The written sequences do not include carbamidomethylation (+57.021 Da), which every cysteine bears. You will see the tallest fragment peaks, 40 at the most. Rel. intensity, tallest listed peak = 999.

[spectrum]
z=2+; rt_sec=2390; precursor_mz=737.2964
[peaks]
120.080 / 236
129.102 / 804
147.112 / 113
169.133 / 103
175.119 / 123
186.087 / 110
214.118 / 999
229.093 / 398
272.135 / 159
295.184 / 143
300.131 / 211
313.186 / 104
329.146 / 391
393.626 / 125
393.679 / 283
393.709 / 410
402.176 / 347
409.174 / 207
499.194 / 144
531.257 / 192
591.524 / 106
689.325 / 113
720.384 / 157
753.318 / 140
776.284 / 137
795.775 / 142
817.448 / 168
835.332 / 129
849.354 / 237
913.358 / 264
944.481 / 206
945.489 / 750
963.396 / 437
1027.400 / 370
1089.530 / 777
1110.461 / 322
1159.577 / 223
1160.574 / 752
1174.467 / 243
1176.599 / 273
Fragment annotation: 120.080 Imm-F, 129.102 y1-18, 147.112 y1, 229.093 b3, 272.135 a4, 300.131 b4, 409.174 y3, 531.257 y4-64, 689.325 y6-64, 753.318 y6, 849.354 y7-64, 913.358 y7, 963.396 y8-64, 1027.400 y8, 1110.461 y9-64, 1174.467 y9
Top candidate: GGNAFNCGTWM[+15.9949]DK (0.99)
Intensity explained: 38%
Bonds covered: 7 of 12
Observed mass: 1472.578 Da
Residues the ladder does not order: G1-N3, G8-W10, M11-D12

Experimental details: Biological source: Schistosoma mansoni. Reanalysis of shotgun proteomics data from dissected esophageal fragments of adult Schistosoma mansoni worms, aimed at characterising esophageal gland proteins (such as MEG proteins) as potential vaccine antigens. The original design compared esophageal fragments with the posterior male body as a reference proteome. Conditions of this sample: material: esophageal fragment of adult worm; time: adult, 45 days after mouse infection. For digestion, trypsin was used. Instrument | Q Exactive HF.